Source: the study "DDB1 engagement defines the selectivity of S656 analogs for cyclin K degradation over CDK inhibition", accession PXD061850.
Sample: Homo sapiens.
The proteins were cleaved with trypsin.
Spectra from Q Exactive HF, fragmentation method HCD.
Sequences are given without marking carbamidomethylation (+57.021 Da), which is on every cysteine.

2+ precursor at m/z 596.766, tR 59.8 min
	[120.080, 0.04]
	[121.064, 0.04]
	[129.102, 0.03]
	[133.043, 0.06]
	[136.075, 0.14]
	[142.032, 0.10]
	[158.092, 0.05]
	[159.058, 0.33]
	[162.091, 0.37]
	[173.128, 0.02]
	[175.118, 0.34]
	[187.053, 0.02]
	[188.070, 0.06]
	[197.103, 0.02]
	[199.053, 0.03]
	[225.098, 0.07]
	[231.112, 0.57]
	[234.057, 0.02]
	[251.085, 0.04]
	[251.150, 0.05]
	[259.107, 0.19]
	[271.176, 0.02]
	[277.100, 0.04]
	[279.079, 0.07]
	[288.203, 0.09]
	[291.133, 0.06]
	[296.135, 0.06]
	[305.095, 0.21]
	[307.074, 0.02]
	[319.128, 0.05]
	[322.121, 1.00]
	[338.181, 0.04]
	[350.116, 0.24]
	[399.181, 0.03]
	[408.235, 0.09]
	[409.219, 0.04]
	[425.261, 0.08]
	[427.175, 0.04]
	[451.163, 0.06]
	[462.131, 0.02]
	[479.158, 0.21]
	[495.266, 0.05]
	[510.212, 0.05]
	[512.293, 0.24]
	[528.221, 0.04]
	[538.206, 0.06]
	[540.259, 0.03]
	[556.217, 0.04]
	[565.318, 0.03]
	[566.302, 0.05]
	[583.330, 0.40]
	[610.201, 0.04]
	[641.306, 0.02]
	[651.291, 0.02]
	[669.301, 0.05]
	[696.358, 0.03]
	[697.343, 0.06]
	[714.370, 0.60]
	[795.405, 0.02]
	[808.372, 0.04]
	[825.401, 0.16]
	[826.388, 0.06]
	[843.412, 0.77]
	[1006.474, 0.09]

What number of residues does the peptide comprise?
Its length is 9 residues.

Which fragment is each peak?
y1 (175.12), y2 (288.20), y3 (425.26), y4 (512.29), y5 (583.33), y6 (714.37), y7 (843.41), y8 (1006.47), b1 (187.05), b2 (350.12), b3 (479.16), b4 (610.20), y1-NH3 (158.09), y2-NH3 (271.18), y3-NH3 (408.24), y4-NH3 (495.27), y5-H2O (565.32), y5-NH3 (566.30), y6-H2O (696.36), y6-NH3 (697.34), y7-H2O (825.40), y7-NH3 (826.39), a1 (159.06), a2 (322.12), a3 (451.16), int(SH-CO) (197.10), int(SH) (225.10), int(HL) (251.15), int(ASH) (296.14), int(SHL) (338.18), int(ASHL) (409.22), int(MASH) (427.18), Imm-C(cam) (133.04), Imm-Y (136.08)

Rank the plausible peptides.
(+26.02)-CYEMASHLR (confidence 0.90)